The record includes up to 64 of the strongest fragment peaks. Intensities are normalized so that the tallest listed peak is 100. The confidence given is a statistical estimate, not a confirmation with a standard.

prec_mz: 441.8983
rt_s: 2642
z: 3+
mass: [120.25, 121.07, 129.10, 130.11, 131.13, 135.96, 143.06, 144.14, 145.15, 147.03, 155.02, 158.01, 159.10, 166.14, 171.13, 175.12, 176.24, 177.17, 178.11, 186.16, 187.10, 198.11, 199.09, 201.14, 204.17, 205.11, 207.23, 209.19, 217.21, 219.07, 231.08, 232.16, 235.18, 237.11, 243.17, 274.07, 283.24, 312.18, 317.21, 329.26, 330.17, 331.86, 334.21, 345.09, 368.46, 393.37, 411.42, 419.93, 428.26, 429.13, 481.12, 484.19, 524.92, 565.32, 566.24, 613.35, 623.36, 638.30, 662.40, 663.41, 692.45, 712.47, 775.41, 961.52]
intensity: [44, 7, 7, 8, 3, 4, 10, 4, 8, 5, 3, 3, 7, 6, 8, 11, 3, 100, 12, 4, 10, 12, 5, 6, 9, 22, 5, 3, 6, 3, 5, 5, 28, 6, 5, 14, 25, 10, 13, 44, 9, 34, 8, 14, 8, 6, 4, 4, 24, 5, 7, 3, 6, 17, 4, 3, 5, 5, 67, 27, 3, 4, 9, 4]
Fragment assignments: 120.25 immonium F; 175.12 y1; 177.17 a2; 187.10 b2-H2O; 205.11 b2; 232.16 y2; 283.24 y5++; 312.18 y3-NH3; 329.26 y3; 331.86 y6++ or b7++; 345.09 b4-H2O; 428.26 y4; 429.13 y4 isotope; 524.92 y10++; 565.32 y5; 662.40 y6; 663.41 y6 isotope; 775.41 y7; 961.52 y9
Matches:
1. GFASGELPHVPGR - very strong, 99%
Backbone bonds with an ion: 10 of 12
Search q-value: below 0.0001
Observed mass: 1322.673 Da
Stretches of unproven order: G1-F2, G5-E6

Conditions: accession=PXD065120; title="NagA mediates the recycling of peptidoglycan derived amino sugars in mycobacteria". Sample species: Mycolicibacterium smegmatis. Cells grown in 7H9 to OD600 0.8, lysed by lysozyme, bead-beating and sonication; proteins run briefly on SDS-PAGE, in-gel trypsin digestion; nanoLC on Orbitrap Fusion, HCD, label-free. Experimental condition: material: whole cells; medium: Middlebrook 7H9; time: mid-exponential phase (OD600 0.8); genotype: wild type. Cleaved with trypsin. MS used: Orbitrap Fusion. Fragment tolerance: 0.5 m/z.